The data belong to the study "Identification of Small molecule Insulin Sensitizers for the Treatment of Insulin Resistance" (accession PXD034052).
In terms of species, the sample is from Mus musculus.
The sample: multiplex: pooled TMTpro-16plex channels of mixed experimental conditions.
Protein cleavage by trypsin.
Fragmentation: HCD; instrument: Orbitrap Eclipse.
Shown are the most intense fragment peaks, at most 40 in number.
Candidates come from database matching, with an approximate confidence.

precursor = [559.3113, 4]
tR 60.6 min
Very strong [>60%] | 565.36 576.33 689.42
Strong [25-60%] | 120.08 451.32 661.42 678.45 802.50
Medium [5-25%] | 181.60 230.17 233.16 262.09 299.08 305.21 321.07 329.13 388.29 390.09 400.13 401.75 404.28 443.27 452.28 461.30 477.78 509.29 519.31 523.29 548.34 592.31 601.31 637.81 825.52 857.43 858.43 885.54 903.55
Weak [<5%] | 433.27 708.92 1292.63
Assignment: (+304.21)-VDGLLTC(+57.02)C(+57.02)SVFINK(+304.21)
Certainty: 99%
Also possible: none
Mods: a TMTpro tag on the N-terminus, carbamidomethylation on C7, carbamidomethylation on C8 and a TMTpro tag on K14; Molecular formula: C86[13C]14H166N20[15N]4O28S2; Precursor mass error: +2.9 ppm; Backbone bonds with an ion: 10 of 13; Protein match: N(G),N(G)-dimethylarginine dimethylaminohydrolase 1 (Ddah1, Q9CWS0)
Explained peaks:
120.08 imm F
262.09 int. TC(+57.02)
305.21 whole tag
321.07 int. C(+57.02)C(+57.02)
404.28 b1
451.32 y1
519.31 b2
548.34 a3
565.36 y2
576.33 b3
661.42 y3-NH3
678.45 y3
689.42 b4
802.50 b5
825.52 y4
885.54 b6-H2O
903.55 b6
1292.63 b9-H2O